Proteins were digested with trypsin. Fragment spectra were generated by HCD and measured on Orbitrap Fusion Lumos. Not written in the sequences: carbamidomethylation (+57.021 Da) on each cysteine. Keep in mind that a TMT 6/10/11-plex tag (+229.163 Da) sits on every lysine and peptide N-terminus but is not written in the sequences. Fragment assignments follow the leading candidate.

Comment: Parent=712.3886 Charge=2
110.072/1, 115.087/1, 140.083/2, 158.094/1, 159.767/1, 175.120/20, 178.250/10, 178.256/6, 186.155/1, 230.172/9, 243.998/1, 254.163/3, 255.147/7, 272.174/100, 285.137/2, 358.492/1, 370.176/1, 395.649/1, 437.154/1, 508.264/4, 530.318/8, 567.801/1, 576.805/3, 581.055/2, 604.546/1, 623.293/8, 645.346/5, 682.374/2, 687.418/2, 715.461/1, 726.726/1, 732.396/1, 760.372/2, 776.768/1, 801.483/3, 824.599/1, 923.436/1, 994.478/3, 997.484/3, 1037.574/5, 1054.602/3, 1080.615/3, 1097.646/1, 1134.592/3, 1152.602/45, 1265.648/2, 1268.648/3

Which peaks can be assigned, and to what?
  175.120 y1+
  272.174 y2+
  801.483 y5+
  508.264 b2+
  623.293 b3+
  1037.574 b5+
  1152.602 b6+
  576.805 b6++
  158.094 y1-NH3+
  254.163 y2-H2O+
  255.147 y2-NH3+
  370.176 y3-NH3+
  1134.592 b6-H2O+
  567.801 b6-H2O++
  530.318 internal DGK
  645.346 internal DDGK
  230.172 cleaved tag

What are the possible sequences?
YDDGKDPR
Confidence in the match: 90%
Close rivals: none

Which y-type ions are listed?
y1, y2 and y5.

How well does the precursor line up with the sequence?
With a calculated m/z of 712.3827, the error comes to +8.3 ppm.